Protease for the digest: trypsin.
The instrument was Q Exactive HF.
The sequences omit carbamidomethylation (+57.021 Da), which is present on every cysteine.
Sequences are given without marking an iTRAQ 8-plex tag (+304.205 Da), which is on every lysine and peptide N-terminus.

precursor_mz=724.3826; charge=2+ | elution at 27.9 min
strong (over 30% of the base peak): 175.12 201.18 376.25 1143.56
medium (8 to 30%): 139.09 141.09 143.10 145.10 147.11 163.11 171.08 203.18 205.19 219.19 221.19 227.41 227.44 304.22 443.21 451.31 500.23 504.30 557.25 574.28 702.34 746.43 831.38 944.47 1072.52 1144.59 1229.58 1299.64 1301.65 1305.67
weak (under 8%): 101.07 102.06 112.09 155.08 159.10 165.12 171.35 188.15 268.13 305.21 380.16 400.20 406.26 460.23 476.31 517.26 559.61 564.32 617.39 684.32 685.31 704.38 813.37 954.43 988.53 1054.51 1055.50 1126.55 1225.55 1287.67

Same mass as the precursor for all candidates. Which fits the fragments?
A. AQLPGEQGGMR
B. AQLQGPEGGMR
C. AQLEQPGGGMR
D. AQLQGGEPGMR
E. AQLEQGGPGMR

Option E: AQLEQGGPGMR. The b and y ions that match come to 7 for A, 7 for B, 10 for C, 9 for D and 13 for E.

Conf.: 0.99
Peak identities: 101.07 [immonium Q], 102.06 [immonium E], 112.09 [immonium R-NH3], 175.12 [y(1)], 305.21 [cleaved tag], 376.25 [b(1)], 443.21 [y(4)-NH3], 460.23 [y(4)], 476.31 [a(2)], 500.23 [y(5)-NH3], 504.30 [b(2)], 517.26 [y(5)], 557.25 [y(6)-NH3], 574.28 [y(6)], 617.39 [b(3)], 685.31 [y(7)-NH3], 702.34 [y(7)], 746.43 [b(4)], 813.37 [y(8)-H2O], 831.38 [y(8)], 944.47 [y(9)], 988.53 [b(7)], 1054.51 [y(10)-H2O], 1055.50 [y(10)-NH3], 1072.52 [y(10)]